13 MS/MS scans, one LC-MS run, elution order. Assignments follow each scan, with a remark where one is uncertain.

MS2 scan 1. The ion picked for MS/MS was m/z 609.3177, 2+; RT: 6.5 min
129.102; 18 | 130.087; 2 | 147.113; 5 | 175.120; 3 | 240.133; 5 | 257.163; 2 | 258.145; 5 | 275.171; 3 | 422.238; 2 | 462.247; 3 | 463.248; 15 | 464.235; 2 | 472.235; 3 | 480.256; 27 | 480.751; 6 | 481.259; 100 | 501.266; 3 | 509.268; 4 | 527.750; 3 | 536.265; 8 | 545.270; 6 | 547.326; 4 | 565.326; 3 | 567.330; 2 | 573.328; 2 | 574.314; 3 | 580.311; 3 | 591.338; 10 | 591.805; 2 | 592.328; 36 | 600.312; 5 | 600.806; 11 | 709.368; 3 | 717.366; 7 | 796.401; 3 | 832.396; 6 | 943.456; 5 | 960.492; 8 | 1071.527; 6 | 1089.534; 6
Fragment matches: y1-H2O = 129.102, y1-NH3 = 130.087, y1 = 147.113, b2-H2O = 240.133, y2-H2O = 257.163, b2 = 258.145, y2 = 275.171, y3 = 422.238, b8++ = 472.235, y8++ = 480.751, b4 = 501.266, y4 = 509.268, b9-NH3++ = 527.750, b9++ = 536.265, y9++ = 545.270, y5 = 580.311, parent-H2O++ = 600.312, parent-NH3++ = 600.806, b6 = 709.368, y6 = 717.366, b7 = 796.401, y7 = 832.396, b8 = 943.456, y8 = 960.492, b9 = 1071.527, y9 = 1089.534
Ranking: {"KEKDHASFQK": 0.99}

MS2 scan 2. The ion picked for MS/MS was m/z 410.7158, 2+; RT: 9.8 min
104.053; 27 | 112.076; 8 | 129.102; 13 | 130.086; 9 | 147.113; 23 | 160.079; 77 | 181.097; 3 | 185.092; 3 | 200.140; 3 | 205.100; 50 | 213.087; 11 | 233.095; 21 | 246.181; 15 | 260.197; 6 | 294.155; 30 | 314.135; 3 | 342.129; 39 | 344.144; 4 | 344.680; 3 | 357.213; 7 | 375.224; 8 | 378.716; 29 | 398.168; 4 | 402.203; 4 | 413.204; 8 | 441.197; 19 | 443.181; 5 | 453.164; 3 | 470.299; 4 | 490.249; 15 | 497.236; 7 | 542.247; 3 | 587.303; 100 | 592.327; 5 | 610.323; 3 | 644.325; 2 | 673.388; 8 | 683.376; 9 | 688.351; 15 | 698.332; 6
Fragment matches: imm M = 104.053, y1-H2O = 129.102, y1-NH3 = 130.086, y1 = 147.113, y2 = 260.197, parent-CH4SO++ = 378.716, b4-CH4SO = 398.168, parent-NH3++ = 402.203, y4-NH3 = 470.299, b5-CH4SO = 497.236, b6-CH4SO = 610.323, y6 = 673.388
Ranking: {"M(ox)GEQVLK": 0.90}

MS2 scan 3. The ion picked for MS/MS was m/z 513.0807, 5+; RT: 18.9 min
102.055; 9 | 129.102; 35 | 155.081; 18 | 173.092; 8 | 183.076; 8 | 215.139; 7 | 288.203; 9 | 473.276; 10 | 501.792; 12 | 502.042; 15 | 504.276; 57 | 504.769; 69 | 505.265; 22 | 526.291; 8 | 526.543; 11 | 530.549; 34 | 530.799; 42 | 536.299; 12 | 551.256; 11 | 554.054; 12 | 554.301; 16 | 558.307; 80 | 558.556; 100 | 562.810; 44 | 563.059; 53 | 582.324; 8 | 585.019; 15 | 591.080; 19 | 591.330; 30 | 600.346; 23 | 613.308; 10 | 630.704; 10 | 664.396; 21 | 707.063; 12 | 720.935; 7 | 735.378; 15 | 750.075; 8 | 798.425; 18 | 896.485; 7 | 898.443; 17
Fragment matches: a1 = 102.055, a2 = 173.092, b2-H2O = 183.076, y2 = 288.203, y8++ = 536.299, y14+++ = 585.019, y9++ = 600.346, y15+++ = 630.704, y10++ = 664.396, y17+++ = 707.063, y11++ = 720.935, y18+++ = 750.075
Ranking: {"EALEDNHAQLLKKQEQLREIR": 0.90}

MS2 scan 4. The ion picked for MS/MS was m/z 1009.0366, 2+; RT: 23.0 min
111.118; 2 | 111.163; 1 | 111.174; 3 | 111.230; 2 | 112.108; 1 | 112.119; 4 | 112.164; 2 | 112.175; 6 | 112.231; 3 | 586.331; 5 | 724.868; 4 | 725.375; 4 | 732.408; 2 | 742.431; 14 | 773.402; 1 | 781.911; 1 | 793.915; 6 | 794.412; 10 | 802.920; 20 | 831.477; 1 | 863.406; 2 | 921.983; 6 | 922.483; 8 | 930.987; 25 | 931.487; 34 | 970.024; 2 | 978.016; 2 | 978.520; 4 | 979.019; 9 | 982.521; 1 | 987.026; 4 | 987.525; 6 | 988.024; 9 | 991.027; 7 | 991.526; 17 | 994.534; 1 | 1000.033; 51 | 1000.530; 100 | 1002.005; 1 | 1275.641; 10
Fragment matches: y6 = 586.331, b6 = 732.408, y7 = 742.431, y14-H2O++ = 793.915, y14-NH3++ = 794.412, y14++ = 802.920, b7 = 831.477, b17++ = 921.983, b17++ M+1 = 922.483, parent-H2O++ = 1000.033, parent-NH3++ = 1000.530, b11 = 1275.641
Ranking: {"ILADYRVPMTDRGPSVAR": 0.90}

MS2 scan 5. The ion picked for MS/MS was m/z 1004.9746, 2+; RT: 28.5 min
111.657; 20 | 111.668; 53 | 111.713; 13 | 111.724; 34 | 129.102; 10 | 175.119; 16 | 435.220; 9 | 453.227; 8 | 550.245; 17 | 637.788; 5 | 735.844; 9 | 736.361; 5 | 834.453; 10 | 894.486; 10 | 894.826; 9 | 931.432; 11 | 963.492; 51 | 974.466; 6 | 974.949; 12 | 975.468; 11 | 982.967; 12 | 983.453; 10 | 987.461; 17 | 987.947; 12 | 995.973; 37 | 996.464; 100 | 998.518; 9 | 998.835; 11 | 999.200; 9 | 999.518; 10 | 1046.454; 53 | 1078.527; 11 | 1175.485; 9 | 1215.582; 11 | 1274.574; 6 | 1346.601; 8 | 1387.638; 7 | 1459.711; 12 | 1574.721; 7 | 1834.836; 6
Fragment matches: y1 = 175.119, b3 = 435.220, b4 = 550.245, b10++ = 637.788, b12-H2O++ = 735.844, y7 = 834.453, b7 = 931.432, y8 = 963.492, parent-H2O++ = 995.973, parent-NH3++ = 996.464, b8 = 1046.454, y9 = 1078.527, b9 = 1175.485, y10 = 1215.582, b10 = 1274.574, y11 = 1346.601, b11 = 1387.638, y12 = 1459.711, y13 = 1574.721, b15 = 1834.836
Ranking: {"FMRDIMHDEVLTMSQR": 0.55, "FMRDIMHDEVLTM(ox)AQR": 0.40}

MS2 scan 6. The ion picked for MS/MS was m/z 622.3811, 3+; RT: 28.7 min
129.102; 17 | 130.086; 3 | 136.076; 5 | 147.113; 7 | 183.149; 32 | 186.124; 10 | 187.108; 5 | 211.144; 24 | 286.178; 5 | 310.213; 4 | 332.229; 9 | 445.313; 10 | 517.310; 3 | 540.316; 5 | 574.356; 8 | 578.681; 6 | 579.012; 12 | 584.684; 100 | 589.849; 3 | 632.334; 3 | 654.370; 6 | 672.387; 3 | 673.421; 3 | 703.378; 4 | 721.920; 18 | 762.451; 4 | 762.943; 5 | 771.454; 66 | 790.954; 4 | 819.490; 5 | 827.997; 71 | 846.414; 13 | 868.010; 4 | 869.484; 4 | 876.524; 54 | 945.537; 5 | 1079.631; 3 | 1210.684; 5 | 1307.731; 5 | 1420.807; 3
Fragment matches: y1-H2O = 129.102, y1-NH3 = 130.086, y1 = 147.113, a2 = 183.149, GK internal = 186.124, b2 = 211.144, PLV internal = 310.213, y3 = 332.229, y4 = 445.313, y5 = 574.356, y16+++ = 584.684, y12++ = 672.387, y6 = 673.421, y13++ = 721.920, y14-H2O++ = 762.451, y14-NH3++ = 762.943, y14++ = 771.454, y15-NH3++ = 819.490, y15++ = 827.997, y16-NH3++ = 868.010, y16++ = 876.524, y9 = 945.537, b13 = 1420.807
Ranking: {"IPLVVRLEGTNVEIGKK": 0.99}

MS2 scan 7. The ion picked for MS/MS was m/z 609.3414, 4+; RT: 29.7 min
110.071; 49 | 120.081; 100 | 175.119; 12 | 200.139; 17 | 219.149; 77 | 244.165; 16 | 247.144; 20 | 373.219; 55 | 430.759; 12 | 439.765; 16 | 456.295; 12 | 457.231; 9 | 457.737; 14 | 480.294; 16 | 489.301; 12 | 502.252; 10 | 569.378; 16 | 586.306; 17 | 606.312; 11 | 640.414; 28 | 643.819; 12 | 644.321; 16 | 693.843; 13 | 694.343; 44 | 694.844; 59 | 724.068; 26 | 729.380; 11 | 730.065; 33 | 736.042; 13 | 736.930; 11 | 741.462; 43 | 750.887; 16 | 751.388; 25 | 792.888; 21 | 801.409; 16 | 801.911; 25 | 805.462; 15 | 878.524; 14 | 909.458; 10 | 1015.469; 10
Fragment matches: imm H = 110.071, imm F = 120.081, y1 = 175.119, a2 = 219.149, b2 = 247.144, y8-H2O++ = 430.759, y8++ = 439.765, y4 = 456.295, y9-H2O++ = 480.294, y9++ = 489.301, y5 = 569.378, y6 = 640.414, b13++ = 729.380, y20+++ = 730.065, y14++ = 736.930, y7 = 741.462, y15++ = 805.462, y8 = 878.524
Ranking: {"FVEALHQHGPLLDVHTALAIPR": 0.90}

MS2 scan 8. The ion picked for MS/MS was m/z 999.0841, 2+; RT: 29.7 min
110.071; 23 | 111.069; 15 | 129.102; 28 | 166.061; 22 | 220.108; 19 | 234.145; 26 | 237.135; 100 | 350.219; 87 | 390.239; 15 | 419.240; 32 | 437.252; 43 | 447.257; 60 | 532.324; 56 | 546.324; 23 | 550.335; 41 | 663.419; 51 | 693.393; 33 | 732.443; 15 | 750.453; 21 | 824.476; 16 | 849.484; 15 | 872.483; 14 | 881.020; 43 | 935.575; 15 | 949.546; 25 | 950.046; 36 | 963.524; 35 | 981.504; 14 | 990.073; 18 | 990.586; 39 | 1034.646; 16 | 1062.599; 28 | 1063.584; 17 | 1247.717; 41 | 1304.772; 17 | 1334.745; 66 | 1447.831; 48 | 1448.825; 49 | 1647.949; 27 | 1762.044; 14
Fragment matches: imm H = 110.071, y1-H2O = 129.102, y2 = 234.145, b2 = 237.135, b3 = 350.219, y4 = 390.239, b4-H2O = 419.240, b4 = 437.252, y5 = 447.257, b5-H2O = 532.324, y6 = 546.324, b5 = 550.335, b6 = 663.419, y7 = 693.393, b7-H2O = 732.443, b7 = 750.453, y17++ = 824.476, y9 = 849.484, y18++ = 881.020, b9 = 935.575, y19++ = 949.546, y19++ M+1 = 950.046, y10 = 963.524, parent-H2O++ = 990.073, b10 = 1034.646, y11 = 1062.599, y13 = 1247.717, b13 = 1304.772, y14 = 1334.745, y15 = 1447.831, y15 M+1 = 1448.825, y17 = 1647.949
Ranking: {"VHLSILSGKVNGVFVGGVSK": 0.99}

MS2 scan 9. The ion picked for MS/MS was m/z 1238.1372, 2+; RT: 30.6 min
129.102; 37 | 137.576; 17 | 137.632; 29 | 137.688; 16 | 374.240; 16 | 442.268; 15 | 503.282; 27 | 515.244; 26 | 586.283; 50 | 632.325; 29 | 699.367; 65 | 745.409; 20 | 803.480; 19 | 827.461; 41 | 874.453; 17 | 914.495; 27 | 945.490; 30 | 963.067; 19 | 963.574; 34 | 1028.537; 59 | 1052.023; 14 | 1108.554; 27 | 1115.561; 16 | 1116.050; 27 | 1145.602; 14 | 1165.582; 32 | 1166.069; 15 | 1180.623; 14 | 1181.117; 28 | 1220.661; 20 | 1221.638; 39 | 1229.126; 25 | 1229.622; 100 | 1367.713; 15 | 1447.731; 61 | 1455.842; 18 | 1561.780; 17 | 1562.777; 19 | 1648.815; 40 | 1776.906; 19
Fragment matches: y1-H2O = 129.102, y3 = 374.240, KEAL internal = 442.268, y4 = 503.282, b5 = 515.244, b6 = 586.283, y5 = 632.325, b7 = 699.367, y6 = 745.409, b8 = 827.461, y7 = 874.453, b9 = 914.495, y8 = 945.490, b10 = 1028.537, y9 = 1108.554, y21++ = 1180.623, y21++ M+1 = 1181.117, y10 = 1221.638, parent-H2O++ = 1229.126, parent-NH3++ = 1229.622, b13 = 1367.713, y12 = 1447.731, y13 = 1561.780, y13 M+1 = 1562.777, y14 = 1648.815, y15 = 1776.906
Ranking: {"DAAKEALKSNPELYAEIEEQVK": 0.99}

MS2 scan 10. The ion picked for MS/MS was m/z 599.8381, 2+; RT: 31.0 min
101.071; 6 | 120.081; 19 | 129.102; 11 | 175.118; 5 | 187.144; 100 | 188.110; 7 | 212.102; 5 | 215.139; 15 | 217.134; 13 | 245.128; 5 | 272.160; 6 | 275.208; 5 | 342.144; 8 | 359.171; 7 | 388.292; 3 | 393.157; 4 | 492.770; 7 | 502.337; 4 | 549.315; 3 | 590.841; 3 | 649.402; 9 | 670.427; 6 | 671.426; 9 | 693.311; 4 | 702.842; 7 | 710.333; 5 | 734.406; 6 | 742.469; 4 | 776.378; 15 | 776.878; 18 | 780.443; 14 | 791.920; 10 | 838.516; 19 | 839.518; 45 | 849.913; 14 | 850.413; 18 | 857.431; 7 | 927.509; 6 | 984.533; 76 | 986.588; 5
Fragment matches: imm F = 120.081, y1-H2O = 129.102, a2 = 187.144, b2 = 215.139, b3 = 272.160, y2 = 275.208, y3 = 388.292, MFN internal = 393.157, y8++ = 492.770, y4 = 502.337, y9++ = 549.315, y5 = 649.402, y6 = 780.443, y7 = 927.509, y8 = 984.533
Ranking: {"TIGFMFNLKK": 0.99}

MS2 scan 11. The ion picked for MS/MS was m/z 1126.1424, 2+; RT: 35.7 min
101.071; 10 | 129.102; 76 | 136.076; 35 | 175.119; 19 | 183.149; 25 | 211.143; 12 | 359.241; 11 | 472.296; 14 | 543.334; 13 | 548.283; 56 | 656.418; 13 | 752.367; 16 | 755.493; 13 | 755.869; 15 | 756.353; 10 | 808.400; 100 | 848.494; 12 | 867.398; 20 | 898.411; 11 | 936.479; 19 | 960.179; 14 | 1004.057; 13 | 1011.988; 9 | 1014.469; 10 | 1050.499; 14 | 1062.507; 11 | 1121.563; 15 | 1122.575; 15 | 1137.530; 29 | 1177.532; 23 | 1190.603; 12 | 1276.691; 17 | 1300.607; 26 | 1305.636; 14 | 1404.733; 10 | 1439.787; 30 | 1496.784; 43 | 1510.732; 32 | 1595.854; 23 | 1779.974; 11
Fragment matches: imm Y = 136.076, y1 = 175.119, y3 = 359.241, b4 = 472.296, b5 = 543.334, b6 = 656.418, b7 = 755.493, y12 = 1276.691, y13 = 1439.787, y14 = 1496.784, y15 = 1595.854, y17 = 1779.974
Ranking: {"MIKVAIVGYGNIGKYAVDALR": 0.90}

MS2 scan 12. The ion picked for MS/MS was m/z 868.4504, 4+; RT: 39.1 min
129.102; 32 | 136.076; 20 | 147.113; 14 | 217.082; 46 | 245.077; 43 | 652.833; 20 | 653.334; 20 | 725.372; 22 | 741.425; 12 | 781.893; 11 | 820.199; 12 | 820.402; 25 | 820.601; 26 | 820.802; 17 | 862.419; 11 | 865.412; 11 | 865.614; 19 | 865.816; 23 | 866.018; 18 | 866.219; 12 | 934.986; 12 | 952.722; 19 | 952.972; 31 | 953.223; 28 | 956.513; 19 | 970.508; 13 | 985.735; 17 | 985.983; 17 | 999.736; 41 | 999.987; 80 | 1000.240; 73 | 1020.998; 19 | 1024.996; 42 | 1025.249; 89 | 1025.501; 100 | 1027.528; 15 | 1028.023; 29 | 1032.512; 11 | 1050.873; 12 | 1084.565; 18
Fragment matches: y1-H2O = 129.102, imm Y = 136.076, y1 = 147.113, b12++ = 652.833, b12++ M+1 = 653.334, b7 = 741.425, b9 = 956.513, y19++ = 1027.528, y19++ M+1 = 1028.023
Ranking: {"TAVRAELSQYNALDASGSLQKISDNVYTQLSK": 0.60}

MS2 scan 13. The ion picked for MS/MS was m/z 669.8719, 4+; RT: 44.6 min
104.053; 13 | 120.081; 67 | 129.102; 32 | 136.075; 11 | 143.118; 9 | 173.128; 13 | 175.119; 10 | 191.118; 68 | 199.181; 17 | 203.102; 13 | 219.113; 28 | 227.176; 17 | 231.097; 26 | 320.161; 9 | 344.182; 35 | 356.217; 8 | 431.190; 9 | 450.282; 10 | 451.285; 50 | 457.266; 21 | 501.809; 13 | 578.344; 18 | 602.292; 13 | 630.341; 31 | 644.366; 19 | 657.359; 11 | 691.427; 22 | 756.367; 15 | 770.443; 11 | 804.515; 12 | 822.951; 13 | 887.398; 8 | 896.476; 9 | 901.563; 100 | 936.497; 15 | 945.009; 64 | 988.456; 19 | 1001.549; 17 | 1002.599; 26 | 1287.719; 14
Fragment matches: imm M = 104.053, imm F = 120.081, y1 = 175.119, a2 = 191.118, LL-CO internal = 199.181, TE-CO internal = 203.102, b2 = 219.113, LL internal = 227.176, TE internal = 231.097, b3 = 320.161, TEL internal = 344.182, ELL internal = 356.217, b4-H2O = 431.190, y3 = 450.282, y7++ = 451.285, TELL internal = 457.266, y8++ = 501.809, y4 = 578.344, PFKDN internal = 602.292, y16+++ = 630.341, y11++ = 644.366, b6-H2O = 657.359, y5 = 691.427, b7-H2O = 770.443, y6 = 804.515, y14++ = 822.951, y15++ = 896.476, y7 = 901.563, y16-NH3++ = 936.497, y16++ = 945.009, y17++ = 1001.549, y8 = 1002.599, y11 = 1287.719
Ranking: {"AFTELLLPFKDNPGMTPLLQFKR": 0.99}

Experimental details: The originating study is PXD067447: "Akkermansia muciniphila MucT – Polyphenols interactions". Sample from Akkermansia muciniphila ATCC BAA-835. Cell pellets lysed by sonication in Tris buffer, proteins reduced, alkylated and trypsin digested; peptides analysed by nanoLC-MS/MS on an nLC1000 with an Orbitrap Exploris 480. Experimental condition: strain: MucT (ATCC BAA-835); material: cells; medium: basal medium; treatment: vehicle control; time: 21 h. Enzymatic digestion was performed using trypsin. The peptide ions were fragmented by HCD; the mass spectrometer was Orbitrap Exploris 480.